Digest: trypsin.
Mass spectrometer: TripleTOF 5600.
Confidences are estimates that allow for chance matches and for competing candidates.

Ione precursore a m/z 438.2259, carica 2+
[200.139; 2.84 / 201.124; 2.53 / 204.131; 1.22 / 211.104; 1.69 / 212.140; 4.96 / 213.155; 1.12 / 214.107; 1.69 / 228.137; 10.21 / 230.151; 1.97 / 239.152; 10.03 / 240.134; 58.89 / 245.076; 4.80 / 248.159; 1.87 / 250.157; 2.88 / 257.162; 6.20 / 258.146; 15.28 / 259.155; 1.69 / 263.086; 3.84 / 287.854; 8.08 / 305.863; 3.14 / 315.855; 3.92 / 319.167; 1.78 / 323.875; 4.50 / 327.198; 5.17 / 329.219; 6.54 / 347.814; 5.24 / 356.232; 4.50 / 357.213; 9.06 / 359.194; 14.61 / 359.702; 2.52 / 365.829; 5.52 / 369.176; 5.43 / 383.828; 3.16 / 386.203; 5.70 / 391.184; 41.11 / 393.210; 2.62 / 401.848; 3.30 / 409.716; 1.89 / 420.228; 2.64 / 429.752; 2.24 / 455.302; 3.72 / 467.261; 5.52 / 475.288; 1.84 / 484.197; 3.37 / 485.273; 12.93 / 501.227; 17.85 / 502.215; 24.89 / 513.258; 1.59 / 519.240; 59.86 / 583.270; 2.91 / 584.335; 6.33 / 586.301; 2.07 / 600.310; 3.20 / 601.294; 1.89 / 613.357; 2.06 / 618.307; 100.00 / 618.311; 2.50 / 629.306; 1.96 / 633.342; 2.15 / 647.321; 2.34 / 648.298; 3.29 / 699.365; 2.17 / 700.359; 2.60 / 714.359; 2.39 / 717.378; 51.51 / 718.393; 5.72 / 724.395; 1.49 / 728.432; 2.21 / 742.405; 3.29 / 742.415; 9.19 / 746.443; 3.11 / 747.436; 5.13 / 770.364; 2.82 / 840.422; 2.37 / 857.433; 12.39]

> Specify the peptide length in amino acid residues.
8 residues in total.

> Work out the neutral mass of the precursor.
Neutral mass = 2 × (m/z − 1.00728) = 874.437 Da.

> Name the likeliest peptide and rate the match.
GTVVQKED [high, 99%]

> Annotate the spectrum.
201.124 [int(TV)], 230.151 [a3+], 240.134 [b3-H2O+], 245.076 [y2-H2O+], 257.162 [int(QK)], 258.146 [b3+], 263.086 [y2+], 329.219 [a4+], 356.232 [int(VQK)], 357.213 [b4+], 359.194 [y6++], 386.203 [int(QKE)], 391.184 [y3+], 409.716 [y7++], 467.261 [b5-H2O+], 485.273 [b5+], 501.227 [y4-H2O+], 502.215 [y4-NH3+], 519.240 [y4+], 600.310 [y5-H2O+], 601.294 [y5-NH3+], 613.357 [b6+], 618.311 [y5+], 699.365 [y6-H2O+], 700.359 [y6-NH3+], 717.378 [y6+], 724.395 [b7-H2O+], 742.405 [b7+]

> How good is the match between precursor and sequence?
Expected m/z 438.2271; deviation -2.7 ppm.

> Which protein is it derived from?
Large ribosomal subunit protein uL6 (A0A8C7TPI5), residues 208 to 215; number of other genes with the same peptide: 4.

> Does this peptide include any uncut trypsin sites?
1 (after K6).

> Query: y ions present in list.
y2, y3, y4, y5, y6 and y7.